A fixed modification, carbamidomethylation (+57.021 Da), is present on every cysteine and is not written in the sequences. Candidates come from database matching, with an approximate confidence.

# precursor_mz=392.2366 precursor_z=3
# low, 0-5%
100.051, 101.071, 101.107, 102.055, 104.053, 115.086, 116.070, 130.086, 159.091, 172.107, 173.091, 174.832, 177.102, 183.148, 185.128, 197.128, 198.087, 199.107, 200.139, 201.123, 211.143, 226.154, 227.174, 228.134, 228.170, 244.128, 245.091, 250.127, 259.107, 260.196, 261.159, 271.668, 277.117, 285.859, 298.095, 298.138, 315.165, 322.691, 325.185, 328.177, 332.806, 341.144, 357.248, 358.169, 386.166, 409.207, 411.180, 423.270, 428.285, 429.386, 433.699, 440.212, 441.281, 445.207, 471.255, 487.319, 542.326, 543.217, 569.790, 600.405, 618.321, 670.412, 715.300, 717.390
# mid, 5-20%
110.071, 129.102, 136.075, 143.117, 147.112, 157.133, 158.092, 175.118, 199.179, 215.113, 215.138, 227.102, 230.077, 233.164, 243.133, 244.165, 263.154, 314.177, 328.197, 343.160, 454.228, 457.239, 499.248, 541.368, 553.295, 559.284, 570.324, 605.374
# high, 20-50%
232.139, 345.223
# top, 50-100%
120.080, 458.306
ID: VKDNLFLLGR [firm, 98%]
Formula: C54H91N15O14
Share of listed intensity explained: 60%
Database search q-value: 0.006
Assigned peaks: 101.11 [imm. K]; 120.08 [imm. F]; 158.09 [y1-17]; 175.12 [y1]; 199.18 [internal LL-28]; 200.14 [internal NL-28]; 211.14 [b2-17]; 215.11 [y2-17]; 227.17 [internal LL]; 228.13 [internal NL]; 228.17 [b2]; 230.08 [internal DN]; 232.14 [y2]; 233.16 [internal LF-28]; 244.13 [internal KD]; 261.16 [internal LF]; 325.19 [b3-18]; 328.20 [y3-17]; 343.16 [internal DNL]; 345.22 [y3]; 358.17 [internal KDN]; 440.21 [b4-17]; 441.28 [y4-17]; 457.24 [b4]; 458.31 [y4]; 471.26 [internal KDNL]; 542.33 [a5]; 553.30 [b5-17]; 570.32 [b5]; 605.37 [y5]; 717.39 [b6]

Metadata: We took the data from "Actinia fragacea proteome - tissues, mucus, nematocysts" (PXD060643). Species sampled: Actinia fragacea. Enzyme used for proteolysis: trypsin. Source instrument: Q Exactive HF.